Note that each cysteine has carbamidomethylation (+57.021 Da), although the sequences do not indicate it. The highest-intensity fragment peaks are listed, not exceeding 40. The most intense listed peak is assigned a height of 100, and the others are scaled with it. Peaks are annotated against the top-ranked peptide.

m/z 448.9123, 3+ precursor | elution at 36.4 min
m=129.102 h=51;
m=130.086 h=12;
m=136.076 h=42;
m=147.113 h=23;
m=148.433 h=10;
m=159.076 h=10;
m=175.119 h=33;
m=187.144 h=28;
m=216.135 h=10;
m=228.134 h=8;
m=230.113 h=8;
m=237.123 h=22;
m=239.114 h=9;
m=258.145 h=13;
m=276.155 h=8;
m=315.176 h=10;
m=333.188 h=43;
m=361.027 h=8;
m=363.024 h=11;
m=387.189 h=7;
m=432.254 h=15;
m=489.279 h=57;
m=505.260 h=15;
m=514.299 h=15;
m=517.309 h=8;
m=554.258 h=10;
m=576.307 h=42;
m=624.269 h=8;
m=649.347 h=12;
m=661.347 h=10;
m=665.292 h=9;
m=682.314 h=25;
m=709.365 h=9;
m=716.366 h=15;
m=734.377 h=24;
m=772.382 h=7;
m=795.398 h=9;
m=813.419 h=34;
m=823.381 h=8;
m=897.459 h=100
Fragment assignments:
y1 +R: 175.12
y3 +TG: 333.19
y4 +V: 432.25
y5 +G: 489.28
y6 +S: 576.31
y8 +GT: 734.38
b2 +SK: 216.14
b5 +LNA: 514.30
y3-H2O: 315.18
y8-H2O: 716.37
y9-H2O: 813.42
internal GVT: 258.15
Shortlist:
1. SKLNAPGTSGVTGR - 99%
Precursor mass error: -0.5 ppm | Cleavages seen: 8 of 13 | Observed mass: 1343.715 Da | Residues the ladder does not order: S1-K2, L3-A5, G7-T8, T12-G13

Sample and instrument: Experimental condition: organism: Cuerna striata; material: spermatostyles (pooled from several males); extract: SDS-PAGE gel slice, in-gel tryptic digest; fraction: gel slice 2. Digested with trypsin. The instrument in this experiment was Orbitrap Fusion Lumos.